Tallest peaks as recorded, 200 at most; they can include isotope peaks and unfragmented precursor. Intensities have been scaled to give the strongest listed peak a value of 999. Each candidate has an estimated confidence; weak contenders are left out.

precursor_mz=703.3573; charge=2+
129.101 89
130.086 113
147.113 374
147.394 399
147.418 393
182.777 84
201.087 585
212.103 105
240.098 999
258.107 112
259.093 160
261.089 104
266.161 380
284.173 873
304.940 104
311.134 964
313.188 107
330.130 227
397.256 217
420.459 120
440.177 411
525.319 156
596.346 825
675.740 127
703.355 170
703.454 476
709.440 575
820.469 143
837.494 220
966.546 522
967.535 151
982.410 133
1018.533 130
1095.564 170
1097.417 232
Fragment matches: y1 +K = 147.11; y2 +H = 284.17; y3 +I = 397.26; y4 +Q = 525.32; y5 +A = 596.35; y6 +L = 709.44; y7 +Q = 837.49; y8 +E = 966.55; y9 +E = 1095.56; b2 +(pyro)-QQ = 240.10; b3 +A = 311.13; b4 +E = 440.18; y1-H2O = 129.10; y1-NH3 = 130.09; y2-H2O = 266.16; y7-NH3 = 820.47; a2 = 212.10; parent^2 = 703.36; int. AE = 201.09; int. EQ = 258.11; int. EE = 259.09; int. QLA = 313.19; int. AEE = 330.13
Putative IDs:
1. (pyro)-QQAEEQLAQIHK [0.99]
PTMs: cyclisation to pyroglutamate on the N-terminus; Theoretical neutral mass: 1404.6997 Da; Error: +0.2 ppm; Protein: Importin-7 isoform X1 (LOC113508374, A0A7E5X1V3); Location: 20-31; Species: Trichoplusia ni; Precursor neutral mass: 1404.700 Da; Residues the ladder does not order: Q1-Q2

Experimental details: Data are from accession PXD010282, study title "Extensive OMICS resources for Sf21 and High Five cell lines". The study covers Spodoptera frugiperda and Trichoplusia ni. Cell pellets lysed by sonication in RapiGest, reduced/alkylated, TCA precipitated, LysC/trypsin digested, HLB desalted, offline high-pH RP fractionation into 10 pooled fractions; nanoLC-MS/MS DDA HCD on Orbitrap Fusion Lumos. Recorded for this sample: strain: High Five; material: cells; extract: tryptic peptides, high pH reversed-phase prefractionated; method: MaxQuant Andromeda peak list, HCD FTMS. The proteins were cleaved with trypsin. Charge deconvolution was applied to those fragments whose charge was readable.